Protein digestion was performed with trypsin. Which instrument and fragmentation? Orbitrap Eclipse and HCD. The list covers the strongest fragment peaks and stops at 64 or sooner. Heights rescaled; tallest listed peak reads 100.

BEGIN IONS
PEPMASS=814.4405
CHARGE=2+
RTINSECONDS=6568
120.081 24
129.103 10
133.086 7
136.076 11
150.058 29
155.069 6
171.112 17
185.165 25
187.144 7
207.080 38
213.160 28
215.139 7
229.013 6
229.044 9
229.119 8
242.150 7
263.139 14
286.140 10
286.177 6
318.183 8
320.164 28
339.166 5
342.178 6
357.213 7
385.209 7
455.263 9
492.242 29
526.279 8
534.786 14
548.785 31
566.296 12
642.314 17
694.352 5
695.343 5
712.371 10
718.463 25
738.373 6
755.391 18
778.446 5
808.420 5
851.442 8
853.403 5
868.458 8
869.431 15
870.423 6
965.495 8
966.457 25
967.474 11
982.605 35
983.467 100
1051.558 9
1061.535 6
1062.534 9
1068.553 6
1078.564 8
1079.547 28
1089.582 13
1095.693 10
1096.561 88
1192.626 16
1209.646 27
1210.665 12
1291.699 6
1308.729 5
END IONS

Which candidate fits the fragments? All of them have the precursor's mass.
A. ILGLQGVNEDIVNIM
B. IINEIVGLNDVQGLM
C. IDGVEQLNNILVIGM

C, namely IDGVEQLNNILVIGM.

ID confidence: very high, 99%
Ions assigned: y1 +M at 150.058; y2 +G at 207.080; y3 +I at 320.164; b2 +ID at 229.119; b3 +G at 286.140; b4 +V at 385.209; b6 +EQ at 642.314; b7 +L at 755.391; b8 +N at 869.431; b9 +N at 983.467; b10 +I at 1096.561; b11 +L at 1209.646; b12 +V at 1308.729; b7-NH3 at 738.373; b9-NH3 at 966.457; b10-H2O at 1078.564; b10-NH3 at 1079.547; b11-NH3 at 1192.626; b12-NH3 at 1291.699; a4 at 357.213; int IG at 171.112; int LV-CO at 185.165; int LV at 213.160; int QL at 242.150; int LNN at 342.178; int LNNI at 455.263